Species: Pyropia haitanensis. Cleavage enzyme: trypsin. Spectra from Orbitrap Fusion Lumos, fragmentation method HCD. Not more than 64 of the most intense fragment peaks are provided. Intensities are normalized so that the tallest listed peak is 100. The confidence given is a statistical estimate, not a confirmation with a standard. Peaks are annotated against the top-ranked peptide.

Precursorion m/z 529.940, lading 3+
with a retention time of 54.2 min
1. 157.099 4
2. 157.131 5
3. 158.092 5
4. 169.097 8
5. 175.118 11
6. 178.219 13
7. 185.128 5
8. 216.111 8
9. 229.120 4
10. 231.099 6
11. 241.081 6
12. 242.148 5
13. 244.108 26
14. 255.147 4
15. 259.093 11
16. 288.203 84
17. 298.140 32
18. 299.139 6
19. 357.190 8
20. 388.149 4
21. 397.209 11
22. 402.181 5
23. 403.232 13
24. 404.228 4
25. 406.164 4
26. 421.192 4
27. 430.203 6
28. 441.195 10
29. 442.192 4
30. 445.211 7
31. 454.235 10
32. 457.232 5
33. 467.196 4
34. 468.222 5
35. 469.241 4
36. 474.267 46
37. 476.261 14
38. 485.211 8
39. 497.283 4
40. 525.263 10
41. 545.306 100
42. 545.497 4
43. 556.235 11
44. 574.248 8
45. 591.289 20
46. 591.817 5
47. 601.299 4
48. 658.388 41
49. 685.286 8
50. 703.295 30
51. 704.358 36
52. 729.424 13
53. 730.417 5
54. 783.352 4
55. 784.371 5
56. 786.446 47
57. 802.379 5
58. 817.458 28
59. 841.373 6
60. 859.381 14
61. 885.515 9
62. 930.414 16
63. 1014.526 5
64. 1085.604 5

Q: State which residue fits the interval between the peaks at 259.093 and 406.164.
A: Gap 147.071: phenylalanine (F), residue mass 147.068.

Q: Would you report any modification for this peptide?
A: Negative.

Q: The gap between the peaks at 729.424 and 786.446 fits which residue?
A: That is a gap of 57.022, so it matches glycine (G) (residue mass 57.021).

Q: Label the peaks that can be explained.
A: 175.118 (y1); 288.203 (y2); 403.232 (y3); 474.267 (y4); 545.306 (y5); 658.388 (y6); 729.424 (y7); 786.446 (y8); 885.515 (y9); 1085.604 (y11); 591.817 (y12 2+); 259.093 (b2); 406.164 (b3); 574.248 (b5); 703.295 (b6); 859.381 (b8); 930.414 (b9); 158.092 (y1-NH3); 457.232 (y4-NH3); 229.120 (y4-NH3 2+); 241.081 (b2-H2O); 388.149 (b3-H2O); 485.211 (b4-H2O); 556.235 (b5-H2O); 685.286 (b6-H2O); 841.373 (b8-H2O); 231.099 (a2); 157.099 (internal VG); 169.097 (internal PA); 185.128 (internal AL); 242.148 (internal GAL); 298.140 (internal PAE); 397.209 (internal PAEV); 445.211 (internal EFPA); 525.263 (internal PAEVGA)

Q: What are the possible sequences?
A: EEFPAEVGALAADLR, 99%
Apparently also in the isolation window: GWLLDGFPR (2+, m/z 530.78): 244.108 (b2); 357.190 (b3); 476.261 (y4); 591.289 (y5); 817.458 (y7)